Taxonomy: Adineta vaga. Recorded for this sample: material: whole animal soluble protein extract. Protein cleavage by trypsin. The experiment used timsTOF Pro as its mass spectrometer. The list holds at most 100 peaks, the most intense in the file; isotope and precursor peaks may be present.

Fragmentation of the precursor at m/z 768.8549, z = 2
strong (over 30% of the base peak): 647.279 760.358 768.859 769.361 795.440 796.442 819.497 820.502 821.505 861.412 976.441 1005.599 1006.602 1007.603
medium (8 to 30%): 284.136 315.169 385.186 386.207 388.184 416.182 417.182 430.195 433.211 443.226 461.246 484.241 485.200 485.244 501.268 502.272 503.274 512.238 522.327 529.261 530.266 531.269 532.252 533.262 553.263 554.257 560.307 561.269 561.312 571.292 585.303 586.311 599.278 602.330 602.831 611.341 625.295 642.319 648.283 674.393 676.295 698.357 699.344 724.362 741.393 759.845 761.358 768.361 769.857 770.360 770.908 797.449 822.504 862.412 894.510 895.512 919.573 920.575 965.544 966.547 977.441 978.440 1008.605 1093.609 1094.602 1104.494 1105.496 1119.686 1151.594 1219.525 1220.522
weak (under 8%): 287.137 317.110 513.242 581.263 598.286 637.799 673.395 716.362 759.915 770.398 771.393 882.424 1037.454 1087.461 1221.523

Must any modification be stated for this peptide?
Modifications to report: none.

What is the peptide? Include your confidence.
{"FGLDQDTIDFTGHA": "very strong"}

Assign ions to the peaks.
y3+ 284.136
y4+ 385.186
b4+ 433.211
y5+ 532.252
b5+ 561.269
y6+ 647.279
y6+ M+1 648.283
b6+ 676.295
precursor-H2O++ 759.845
y7+ 760.358
y7+ M+1 761.358
precursor++ 768.859
precursor++ M+1 769.361
precursor++ M+2 769.857
precursor++ M+3 770.360
y8+ 861.412
y8+ M+1 862.412
y9+ 976.441
y9+ M+1 977.441
y9+ M+2 978.440
y10+ 1104.494
y10+ M+1 1105.496
y11+ 1219.525
y11+ M+1 1220.522
y11+ M+2 1221.523

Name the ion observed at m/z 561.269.
m/z 561.269 corresponds to b5+, i.e. the first 5 residues (FGLDQ), charge 1+.

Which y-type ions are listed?
y3, y4, y5, y6, y7, y8, y9, y10 and y11.